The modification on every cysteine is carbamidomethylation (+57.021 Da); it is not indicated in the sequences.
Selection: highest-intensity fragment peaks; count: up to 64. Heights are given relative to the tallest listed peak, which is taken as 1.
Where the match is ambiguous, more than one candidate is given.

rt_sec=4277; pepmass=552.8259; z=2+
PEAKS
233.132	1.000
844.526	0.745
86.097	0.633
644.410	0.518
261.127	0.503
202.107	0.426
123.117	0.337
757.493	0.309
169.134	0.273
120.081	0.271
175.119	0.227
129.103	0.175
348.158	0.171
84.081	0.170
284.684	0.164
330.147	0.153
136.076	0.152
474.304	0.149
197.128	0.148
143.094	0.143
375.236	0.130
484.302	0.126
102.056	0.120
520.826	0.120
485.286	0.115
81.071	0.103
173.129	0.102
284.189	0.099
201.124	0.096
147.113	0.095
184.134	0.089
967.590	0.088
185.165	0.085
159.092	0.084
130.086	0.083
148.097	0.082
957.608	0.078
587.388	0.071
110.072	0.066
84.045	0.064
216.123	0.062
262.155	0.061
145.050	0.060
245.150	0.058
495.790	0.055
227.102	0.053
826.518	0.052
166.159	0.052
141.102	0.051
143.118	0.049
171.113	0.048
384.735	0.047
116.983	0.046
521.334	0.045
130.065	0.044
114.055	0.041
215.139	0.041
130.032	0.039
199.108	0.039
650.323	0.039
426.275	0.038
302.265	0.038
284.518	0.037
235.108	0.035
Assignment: M[+15.9949]LSLGLVLSR
Confidence in the match: 0.99
Theoretical neutral mass: 1103.6373 Da; Error: -0.0 ppm; Intensity explained: 55%; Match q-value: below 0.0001; Protein match: NADH:ubiquinone oxidoreductase complex I (Esi_0013_0187, D8LEE1); Protein positions: 374-383; Organism: Ectocarpus siliculosus; Observed mass: 1103.637 Da
What each peak is:
  233.132 a2
  844.526 y8
  86.097 imm L/I
  644.410 y6
  261.127 b2
  757.493 y7
  175.119 y1
  348.158 b3
  330.147 b3-H2O
  474.304 y4
  197.128 b2-CH4SO
  375.236 y3
  520.826 parent-CH4SO(2+)
  173.129 LS-CO internal
  201.124 LS internal
  957.608 y9
  587.388 y5
  826.518 y8-H2O
  143.118 LG-CO internal
  171.113 LG internal

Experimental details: Taxonomy: Ectocarpus siliculosus. Conditions of this sample: strain: Ec32; material: histones from isolated nuclei; extract: acid-extracted histones, SDS-PAGE gel band, protease digest. Enzyme used for proteolysis: trypsin. Setup: Q Exactive HF-X, HCD.